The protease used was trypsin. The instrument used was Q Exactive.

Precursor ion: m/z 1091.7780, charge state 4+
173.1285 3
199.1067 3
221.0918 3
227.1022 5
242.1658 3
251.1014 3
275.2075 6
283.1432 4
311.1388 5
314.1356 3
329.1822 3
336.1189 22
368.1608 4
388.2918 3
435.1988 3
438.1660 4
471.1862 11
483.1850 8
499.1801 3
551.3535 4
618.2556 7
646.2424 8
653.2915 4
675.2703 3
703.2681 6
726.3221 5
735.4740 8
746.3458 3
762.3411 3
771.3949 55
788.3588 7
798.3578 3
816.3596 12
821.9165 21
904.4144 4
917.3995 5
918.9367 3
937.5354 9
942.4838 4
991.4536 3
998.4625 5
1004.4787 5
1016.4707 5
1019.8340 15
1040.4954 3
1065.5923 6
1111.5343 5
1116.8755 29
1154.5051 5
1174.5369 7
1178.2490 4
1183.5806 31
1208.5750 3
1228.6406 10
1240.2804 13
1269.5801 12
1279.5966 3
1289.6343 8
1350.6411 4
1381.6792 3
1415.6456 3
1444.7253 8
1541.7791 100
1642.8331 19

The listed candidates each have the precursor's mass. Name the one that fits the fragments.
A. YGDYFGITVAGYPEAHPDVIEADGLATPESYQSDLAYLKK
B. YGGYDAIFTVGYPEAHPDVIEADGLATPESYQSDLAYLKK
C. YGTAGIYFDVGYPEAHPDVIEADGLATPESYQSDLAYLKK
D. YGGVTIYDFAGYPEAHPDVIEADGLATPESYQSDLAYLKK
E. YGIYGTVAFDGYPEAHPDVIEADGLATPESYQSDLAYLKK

Choice A, YGDYFGITVAGYPEAHPDVIEADGLATPESYQSDLAYLKK.

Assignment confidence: 99%
Interpreted peaks: 1541.7791 (y13), 771.3949 (y13^2+), 1183.5806 (y33^3+), 1116.8755 (y31^3+), 336.1189 (b3), 821.9165 (y14^2+), 1642.8331 (y14), 1019.8340 (y28^3+), 1240.2804 (y35^3+), 1269.5801 (b24^2+), 816.3596 (b7), 471.1862 (a4), 1228.6406 (y10), 937.5354 (y8), 646.2424 (b5), 483.1850 (int. GDYF), 735.4740 (y6), 1444.7253 (y12), 788.3588 (a7), 1174.5369 (b22-18^2+), 618.2556 (a5), 1065.5923 (y9), 703.2681 (b6), 275.2075 (y2), 1016.4707 (b9), 917.3995 (b8), 227.1022 (int. PE), 311.1388 (int. YF), 998.4625 (b9-18), 551.3535 (y4), 368.1608 (int. YFG), 942.4838 (y17^2+), 283.1432 (int. YF-28), 499.1801 (b4), 388.2918 (y3), 435.1988 (int. PEAH), 221.0918 (b2), 199.1067 (int. TP), 675.2703 (a6), 314.1356 (int. PES), 251.1014 (int. SY), 329.1822 (int. TVAG)